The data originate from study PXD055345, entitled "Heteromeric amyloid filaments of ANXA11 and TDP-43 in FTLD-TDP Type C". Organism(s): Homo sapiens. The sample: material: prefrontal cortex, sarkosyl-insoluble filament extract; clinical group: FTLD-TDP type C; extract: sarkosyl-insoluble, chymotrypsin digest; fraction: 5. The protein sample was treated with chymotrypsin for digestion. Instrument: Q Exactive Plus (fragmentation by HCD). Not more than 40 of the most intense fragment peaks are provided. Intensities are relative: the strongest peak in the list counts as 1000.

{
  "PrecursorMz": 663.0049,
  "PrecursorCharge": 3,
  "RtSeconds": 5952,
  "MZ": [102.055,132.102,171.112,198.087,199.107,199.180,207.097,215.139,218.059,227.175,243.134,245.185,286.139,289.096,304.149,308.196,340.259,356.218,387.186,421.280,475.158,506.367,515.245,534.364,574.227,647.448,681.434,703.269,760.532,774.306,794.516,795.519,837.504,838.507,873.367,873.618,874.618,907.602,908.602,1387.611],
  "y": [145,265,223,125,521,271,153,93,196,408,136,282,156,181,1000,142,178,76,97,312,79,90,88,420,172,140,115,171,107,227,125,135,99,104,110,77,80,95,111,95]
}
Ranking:
#1 GC[+57.0215]AADVEAVQTGLDLLEIL: confident, 99%
Modified residues: carbamidomethylation on C2 | Chemical formula: C85H143N21O31S | Mass error: -2.6 ppm | Explained intensity: 35% | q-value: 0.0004 | Taxon: Homo sapiens | Observed mass: 1985.993 Da
Ions assigned: 102.055: immonium E; 132.102: y1; 218.059: b2; 227.175: y2-H2O; 245.185: y2; 286.139: int(ADV); 289.096: b3; 356.218: y3-H2O; 387.186: int(TGLD); 475.158: b5; 574.227: b6; 703.269: b7; 774.306: b8; 873.367: b9; 1387.611: b14